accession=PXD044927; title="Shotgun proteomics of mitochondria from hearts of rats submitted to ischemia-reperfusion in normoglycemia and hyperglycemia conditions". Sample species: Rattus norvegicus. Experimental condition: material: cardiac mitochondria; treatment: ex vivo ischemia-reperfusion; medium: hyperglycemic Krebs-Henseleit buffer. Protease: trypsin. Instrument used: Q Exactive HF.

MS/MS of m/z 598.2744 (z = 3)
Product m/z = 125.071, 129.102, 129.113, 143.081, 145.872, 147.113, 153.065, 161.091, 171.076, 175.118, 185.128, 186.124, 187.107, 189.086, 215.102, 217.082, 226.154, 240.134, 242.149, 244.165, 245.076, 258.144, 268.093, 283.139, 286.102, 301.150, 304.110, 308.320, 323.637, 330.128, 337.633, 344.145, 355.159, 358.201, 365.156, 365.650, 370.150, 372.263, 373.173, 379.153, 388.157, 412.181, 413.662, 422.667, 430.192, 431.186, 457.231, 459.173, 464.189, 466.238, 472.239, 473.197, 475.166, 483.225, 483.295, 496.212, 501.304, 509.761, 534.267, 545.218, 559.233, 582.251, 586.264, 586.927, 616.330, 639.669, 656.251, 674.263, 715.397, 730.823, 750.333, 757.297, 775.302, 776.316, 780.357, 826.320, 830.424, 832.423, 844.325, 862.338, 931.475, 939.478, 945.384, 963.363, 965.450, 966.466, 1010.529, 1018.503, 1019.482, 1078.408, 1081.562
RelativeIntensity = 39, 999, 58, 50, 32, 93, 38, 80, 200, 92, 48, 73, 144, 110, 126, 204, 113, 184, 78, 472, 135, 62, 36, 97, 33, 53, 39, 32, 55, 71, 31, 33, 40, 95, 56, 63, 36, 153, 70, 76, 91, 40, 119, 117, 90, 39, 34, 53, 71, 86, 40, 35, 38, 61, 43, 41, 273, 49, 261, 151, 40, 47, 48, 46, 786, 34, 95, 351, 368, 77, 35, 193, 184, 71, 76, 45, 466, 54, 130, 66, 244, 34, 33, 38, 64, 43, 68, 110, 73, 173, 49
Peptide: DGKEDETSTDVDEKPK
P(correct): 99%
Modified residues: none
Molecular formula: C72H117N19O34
Matched intensity: 78%
Backbone bonds with an ion: 13 of 15
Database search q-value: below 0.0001
From protein: Monocarboxylate transporter 1 (Slc16a1, P53987)
Taxon: Rattus norvegicus
Observed mass: 1791.801 Da
Interpreted peaks:
129.102  y1-H2O
616.330  y5
244.165  y2
830.424  y7
715.397  y6
674.263  b6
501.304  y4
931.475  y8
217.082  int TD
171.076  int TS-H2O
757.297  b7-H2O
240.134  int KE-H2O
775.302  b7
1078.408  b10
372.263  y3
545.218  b5
187.107  int DV-CO
245.076  int ED
844.325  b8-H2O
215.102  int DV
422.667  b8-H2O++
226.154  y2-H2O
1018.503  y9
189.086  int TS
283.139  b3-H2O
656.251  b6-H2O
358.201  y6++
147.113  y1
388.157  b7++
430.192  b4
466.238  y8++
161.091  int TS-CO
242.149  y4-H2O++
379.153  b7-H2O++
186.124  int GK
330.128  int DVD
373.173  int KED
862.338  b8
258.144  int KE
459.173  int DVDE
301.150  b3
509.761  y9++
483.295  y4-H2O
472.239  int VDEK
412.181  b4-H2O
355.159  int KED-H2O
475.166  int EDET
473.197  b9-H2O++
457.231  y8-H2O++
945.384  b9-H2O
344.145  int VDE
337.633  b6++